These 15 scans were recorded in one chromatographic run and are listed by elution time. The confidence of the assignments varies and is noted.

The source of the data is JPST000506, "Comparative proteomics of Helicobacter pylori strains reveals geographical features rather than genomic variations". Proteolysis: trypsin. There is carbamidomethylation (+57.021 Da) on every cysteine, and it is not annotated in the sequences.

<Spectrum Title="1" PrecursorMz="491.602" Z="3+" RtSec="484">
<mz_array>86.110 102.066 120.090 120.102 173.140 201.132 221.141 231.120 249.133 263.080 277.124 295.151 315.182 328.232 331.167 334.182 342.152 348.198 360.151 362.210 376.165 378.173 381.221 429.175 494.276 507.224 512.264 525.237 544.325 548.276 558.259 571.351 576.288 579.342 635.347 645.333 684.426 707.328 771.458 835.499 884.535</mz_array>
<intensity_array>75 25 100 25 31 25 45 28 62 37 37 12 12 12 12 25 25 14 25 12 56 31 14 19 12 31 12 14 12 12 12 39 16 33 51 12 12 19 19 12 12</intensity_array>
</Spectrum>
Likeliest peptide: unknown

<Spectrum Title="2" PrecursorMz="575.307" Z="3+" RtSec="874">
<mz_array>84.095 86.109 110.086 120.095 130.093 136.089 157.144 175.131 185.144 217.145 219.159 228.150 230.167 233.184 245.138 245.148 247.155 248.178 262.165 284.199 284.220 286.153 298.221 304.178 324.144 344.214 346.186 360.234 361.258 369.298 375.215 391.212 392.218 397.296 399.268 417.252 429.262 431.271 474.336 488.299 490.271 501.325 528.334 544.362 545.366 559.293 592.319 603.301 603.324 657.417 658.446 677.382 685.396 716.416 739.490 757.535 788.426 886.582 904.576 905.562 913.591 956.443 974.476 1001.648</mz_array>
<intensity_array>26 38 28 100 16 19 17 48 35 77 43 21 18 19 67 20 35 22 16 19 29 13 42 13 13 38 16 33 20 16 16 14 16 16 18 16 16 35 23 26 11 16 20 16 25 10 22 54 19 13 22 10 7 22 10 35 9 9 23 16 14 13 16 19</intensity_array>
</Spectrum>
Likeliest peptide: VFLNYLEELDALER
Confidence in the match: 45%
Lower-ranked matches: VFINYLEELDALER (prob. 45%)
Labelled peaks (top candidate): 304.18: y2; 417.25: y3; 488.30: y4; 603.30: y5; 716.42: y6; 974.48: y8; 247.16: b2; 360.23: b3; 286.15: y2-18; 956.44: y8-18; 219.16: a2
Probable co-eluting peptide: FPFVIALLTK (2+), giving 474.34: y4; 545.37: y5; 757.54: y7; 1001.65: y9

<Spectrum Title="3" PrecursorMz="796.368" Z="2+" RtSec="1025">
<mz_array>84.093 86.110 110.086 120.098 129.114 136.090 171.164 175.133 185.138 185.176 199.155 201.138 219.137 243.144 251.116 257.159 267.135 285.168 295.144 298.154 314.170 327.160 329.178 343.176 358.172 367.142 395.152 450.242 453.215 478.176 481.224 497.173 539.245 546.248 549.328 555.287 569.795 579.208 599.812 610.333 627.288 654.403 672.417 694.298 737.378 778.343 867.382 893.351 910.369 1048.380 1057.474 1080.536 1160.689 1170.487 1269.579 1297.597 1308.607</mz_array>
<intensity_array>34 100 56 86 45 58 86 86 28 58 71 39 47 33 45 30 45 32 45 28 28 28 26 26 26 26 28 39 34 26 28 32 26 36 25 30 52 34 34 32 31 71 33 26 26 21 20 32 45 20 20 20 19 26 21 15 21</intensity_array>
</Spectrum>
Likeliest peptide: unknown

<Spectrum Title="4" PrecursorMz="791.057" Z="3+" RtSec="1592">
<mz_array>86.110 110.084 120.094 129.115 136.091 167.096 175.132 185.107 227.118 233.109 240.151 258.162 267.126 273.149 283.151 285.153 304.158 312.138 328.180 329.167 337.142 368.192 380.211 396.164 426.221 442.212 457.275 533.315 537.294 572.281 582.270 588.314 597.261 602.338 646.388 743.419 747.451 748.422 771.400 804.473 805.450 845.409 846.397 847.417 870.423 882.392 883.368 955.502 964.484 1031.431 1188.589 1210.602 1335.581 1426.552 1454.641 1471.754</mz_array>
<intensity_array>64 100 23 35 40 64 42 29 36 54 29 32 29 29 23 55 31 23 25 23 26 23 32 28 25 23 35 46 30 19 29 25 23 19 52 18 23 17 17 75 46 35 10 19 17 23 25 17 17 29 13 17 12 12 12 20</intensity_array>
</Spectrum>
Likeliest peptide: unassigned

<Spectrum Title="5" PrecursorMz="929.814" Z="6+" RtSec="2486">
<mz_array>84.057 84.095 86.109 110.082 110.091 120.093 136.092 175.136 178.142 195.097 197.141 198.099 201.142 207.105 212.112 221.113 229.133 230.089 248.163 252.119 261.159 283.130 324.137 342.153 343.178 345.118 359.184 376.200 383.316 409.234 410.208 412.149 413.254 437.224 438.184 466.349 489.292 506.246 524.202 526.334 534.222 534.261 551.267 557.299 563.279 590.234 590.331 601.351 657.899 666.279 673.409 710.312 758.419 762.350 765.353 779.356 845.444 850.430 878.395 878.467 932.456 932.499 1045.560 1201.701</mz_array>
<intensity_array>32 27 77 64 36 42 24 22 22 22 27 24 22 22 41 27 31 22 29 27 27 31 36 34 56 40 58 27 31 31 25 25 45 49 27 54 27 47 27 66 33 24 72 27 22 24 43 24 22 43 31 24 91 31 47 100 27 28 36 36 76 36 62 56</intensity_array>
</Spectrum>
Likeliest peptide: no confident match

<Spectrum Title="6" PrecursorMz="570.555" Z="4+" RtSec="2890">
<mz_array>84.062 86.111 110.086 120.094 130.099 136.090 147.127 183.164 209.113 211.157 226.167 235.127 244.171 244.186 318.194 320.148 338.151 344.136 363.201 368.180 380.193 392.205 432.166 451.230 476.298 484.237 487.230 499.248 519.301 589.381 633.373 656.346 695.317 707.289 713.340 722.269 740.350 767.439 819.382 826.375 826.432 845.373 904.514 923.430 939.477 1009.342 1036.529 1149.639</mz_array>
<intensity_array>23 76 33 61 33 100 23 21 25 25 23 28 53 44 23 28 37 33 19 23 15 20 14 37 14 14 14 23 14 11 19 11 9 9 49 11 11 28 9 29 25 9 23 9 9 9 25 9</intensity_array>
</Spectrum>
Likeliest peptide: not identified

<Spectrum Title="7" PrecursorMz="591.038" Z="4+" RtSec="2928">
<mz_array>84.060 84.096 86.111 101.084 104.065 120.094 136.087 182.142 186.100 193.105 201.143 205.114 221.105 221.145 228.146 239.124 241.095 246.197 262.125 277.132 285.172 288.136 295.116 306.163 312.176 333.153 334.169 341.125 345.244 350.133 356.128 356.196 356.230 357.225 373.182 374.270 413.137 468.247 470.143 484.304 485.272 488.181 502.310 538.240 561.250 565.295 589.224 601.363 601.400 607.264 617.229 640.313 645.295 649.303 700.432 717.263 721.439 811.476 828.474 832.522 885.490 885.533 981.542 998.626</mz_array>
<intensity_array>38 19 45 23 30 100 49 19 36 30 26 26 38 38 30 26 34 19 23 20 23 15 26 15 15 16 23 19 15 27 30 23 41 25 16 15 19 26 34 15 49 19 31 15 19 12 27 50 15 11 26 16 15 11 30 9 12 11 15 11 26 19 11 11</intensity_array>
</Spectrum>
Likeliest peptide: none found

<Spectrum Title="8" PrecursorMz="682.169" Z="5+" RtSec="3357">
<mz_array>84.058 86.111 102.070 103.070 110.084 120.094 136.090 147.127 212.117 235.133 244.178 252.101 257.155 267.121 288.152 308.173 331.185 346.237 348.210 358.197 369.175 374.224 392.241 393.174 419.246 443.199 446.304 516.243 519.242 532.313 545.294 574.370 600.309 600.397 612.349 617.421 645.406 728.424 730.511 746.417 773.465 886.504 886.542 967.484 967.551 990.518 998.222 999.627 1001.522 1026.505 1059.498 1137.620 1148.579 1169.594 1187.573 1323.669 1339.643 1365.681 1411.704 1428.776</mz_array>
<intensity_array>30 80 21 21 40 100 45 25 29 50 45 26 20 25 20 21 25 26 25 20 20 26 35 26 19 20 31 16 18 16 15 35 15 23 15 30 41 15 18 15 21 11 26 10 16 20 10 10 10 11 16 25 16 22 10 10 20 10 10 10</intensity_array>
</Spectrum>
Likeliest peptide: APHLLLLAGIQGDEPGGFNAANLFLMHYSVLK
Confidence in the match: 90%
Labelled peaks: 446.30: y4; 746.42: y6; 990.52: y8; 1137.62: y9; 419.25: b4; 532.31: b5; 645.41: b6; 886.54: b9; 999.63: b10; 1428.78: b14; 728.42: y6-18; 288.15: b3-18; 1411.70: b14-17

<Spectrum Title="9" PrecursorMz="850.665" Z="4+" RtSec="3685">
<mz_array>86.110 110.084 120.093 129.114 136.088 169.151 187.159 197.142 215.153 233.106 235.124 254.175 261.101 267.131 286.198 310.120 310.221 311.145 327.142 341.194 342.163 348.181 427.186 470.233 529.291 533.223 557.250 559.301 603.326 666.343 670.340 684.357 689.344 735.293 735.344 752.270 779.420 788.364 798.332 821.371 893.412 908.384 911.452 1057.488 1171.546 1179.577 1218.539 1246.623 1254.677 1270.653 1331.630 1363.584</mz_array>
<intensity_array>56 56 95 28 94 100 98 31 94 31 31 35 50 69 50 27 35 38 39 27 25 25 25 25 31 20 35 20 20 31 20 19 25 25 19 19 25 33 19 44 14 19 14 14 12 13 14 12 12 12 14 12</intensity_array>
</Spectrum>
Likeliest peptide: none found

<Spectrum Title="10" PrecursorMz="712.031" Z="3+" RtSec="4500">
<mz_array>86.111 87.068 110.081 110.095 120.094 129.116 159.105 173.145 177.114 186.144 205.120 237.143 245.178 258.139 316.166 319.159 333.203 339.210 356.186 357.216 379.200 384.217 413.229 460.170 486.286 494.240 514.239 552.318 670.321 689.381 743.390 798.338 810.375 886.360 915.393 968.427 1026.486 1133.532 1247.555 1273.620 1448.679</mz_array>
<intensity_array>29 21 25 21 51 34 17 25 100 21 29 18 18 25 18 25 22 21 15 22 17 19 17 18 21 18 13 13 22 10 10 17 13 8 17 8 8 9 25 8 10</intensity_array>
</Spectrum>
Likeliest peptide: unassigned

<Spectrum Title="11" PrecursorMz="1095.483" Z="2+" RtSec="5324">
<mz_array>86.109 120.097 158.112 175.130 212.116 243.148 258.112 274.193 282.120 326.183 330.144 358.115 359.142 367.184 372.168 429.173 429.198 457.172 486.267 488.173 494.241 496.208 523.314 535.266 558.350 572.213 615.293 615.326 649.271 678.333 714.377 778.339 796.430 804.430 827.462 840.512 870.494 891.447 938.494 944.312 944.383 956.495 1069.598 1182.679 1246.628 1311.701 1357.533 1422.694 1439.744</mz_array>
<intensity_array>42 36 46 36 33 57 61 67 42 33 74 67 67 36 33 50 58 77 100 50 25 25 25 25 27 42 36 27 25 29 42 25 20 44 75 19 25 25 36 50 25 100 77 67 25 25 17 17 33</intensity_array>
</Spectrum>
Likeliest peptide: [Gln->pyro-Glu]-QDMVDDQELLELVEM[Oxidation]EVR
Confidence in the match: 90%
Labelled peaks: 274.19: y2; 891.45: y7; 1246.63: y10; 358.12: b3; 457.17: b4; 572.21: b5; 944.31: b8; 486.27: y4-64; 714.38: y6-64; 827.46: y7-64; 956.50: y8-64; 1182.68: y10-64; 615.33: y10-17^2+; 1311.70: y11-64; 429.17: a4

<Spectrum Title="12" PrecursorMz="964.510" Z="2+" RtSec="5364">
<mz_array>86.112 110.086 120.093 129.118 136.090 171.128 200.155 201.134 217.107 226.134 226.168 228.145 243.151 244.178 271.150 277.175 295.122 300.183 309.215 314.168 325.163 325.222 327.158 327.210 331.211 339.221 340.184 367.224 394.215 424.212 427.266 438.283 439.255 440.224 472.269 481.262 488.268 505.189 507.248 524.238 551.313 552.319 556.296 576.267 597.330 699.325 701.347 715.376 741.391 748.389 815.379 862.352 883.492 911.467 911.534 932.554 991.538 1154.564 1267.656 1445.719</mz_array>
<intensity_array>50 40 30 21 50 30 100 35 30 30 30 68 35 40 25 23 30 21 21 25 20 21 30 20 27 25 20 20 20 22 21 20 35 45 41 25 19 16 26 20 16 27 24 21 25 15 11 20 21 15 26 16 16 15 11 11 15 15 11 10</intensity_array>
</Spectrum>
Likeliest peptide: not identified

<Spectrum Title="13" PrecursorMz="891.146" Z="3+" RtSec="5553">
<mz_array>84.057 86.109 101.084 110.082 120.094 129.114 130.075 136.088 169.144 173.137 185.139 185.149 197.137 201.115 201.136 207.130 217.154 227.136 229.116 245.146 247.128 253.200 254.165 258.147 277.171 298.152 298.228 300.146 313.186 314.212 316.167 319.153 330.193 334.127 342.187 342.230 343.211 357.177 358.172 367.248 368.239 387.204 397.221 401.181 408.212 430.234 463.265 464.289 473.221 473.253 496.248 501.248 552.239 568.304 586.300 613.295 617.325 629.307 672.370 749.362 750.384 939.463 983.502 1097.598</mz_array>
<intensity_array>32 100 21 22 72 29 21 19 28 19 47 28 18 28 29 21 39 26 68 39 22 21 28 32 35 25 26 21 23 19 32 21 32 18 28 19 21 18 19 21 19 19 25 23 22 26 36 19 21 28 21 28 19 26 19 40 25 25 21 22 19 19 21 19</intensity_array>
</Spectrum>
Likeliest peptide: unassigned

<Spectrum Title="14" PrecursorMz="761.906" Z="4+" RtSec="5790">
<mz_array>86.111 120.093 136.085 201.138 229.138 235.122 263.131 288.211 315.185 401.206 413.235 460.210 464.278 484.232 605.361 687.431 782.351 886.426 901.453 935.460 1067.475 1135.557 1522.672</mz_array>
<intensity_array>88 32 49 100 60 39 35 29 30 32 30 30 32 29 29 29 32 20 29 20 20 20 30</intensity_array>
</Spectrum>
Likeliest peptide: none found

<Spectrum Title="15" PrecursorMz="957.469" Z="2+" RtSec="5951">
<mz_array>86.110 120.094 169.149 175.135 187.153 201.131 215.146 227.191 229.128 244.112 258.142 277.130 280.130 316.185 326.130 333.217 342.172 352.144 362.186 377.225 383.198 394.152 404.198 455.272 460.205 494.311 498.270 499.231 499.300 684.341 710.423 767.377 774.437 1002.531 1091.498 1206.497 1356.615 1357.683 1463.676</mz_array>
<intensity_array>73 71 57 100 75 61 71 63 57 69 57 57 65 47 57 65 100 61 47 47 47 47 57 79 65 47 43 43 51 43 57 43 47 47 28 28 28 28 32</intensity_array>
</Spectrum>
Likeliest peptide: unknown